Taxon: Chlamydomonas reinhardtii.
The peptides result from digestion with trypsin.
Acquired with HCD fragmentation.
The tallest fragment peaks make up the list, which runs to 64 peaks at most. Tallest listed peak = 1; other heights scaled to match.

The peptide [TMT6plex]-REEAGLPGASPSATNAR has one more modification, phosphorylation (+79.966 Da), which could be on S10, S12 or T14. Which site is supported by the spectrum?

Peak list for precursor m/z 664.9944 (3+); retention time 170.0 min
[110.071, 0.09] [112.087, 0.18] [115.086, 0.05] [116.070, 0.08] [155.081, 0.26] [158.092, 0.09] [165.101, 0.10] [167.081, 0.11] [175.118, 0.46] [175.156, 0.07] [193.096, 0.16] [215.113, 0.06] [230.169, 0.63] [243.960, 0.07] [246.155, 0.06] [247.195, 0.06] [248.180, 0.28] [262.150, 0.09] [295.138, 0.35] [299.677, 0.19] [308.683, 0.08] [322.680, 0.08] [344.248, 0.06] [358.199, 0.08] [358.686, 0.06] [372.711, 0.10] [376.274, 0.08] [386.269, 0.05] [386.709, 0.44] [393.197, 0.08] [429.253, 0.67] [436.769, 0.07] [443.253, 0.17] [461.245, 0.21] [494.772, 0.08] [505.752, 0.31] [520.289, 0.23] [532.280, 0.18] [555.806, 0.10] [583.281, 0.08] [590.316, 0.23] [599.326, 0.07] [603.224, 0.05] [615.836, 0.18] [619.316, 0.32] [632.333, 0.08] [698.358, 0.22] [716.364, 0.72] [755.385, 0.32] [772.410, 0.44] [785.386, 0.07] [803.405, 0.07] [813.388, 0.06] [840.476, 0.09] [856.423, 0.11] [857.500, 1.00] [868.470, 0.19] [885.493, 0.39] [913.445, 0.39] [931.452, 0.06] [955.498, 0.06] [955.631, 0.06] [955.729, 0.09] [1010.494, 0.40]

The fragment evidence, y(7)^2 at 358.686, y(6) at 619.316 and y(7) at 716.364, agrees with S10 but not with S12. Judged by y(4) at 461.245, y(6) at 619.316 and y(7) at 716.364, the fit is to S10 and not to T14. Site assignment: S10 ([TMT6plex]-REEAGLPGAS[Phospho]PSATNAR).

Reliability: firm, 99%
Assigned peaks: 112.087 imm(R-NH3), 155.081 internal-PG, 158.092 y(1)-NH3, 175.118 y(1), 230.169 intact tag, 246.155 y(2), 322.680 b(3)^2, 358.199 b(4)^2, 358.686 y(7)^2, 386.269 b(1), 386.709 b(5)^2, 393.197 y(8)-H3PO4^2, 443.253 b(6)^2, 461.245 y(4), 505.752 y(11)-H3PO4^2, 520.289 b(8)^2, 532.280 y(5), 555.806 b(9)^2, 590.316 b(10)-H3PO4^2, 619.316 y(6), 632.333 precursor-H3PO4^3, 698.358 b(4)-NH3, 716.364 y(7), 755.385 b(5)-NH3, 772.410 b(5), 785.386 y(8)-H3PO4, 856.423 y(9)-H3PO4, 857.500 a(6), 868.470 b(6)-NH3, 885.493 b(6), 913.445 y(10)-H3PO4, 1010.494 y(11)-H3PO4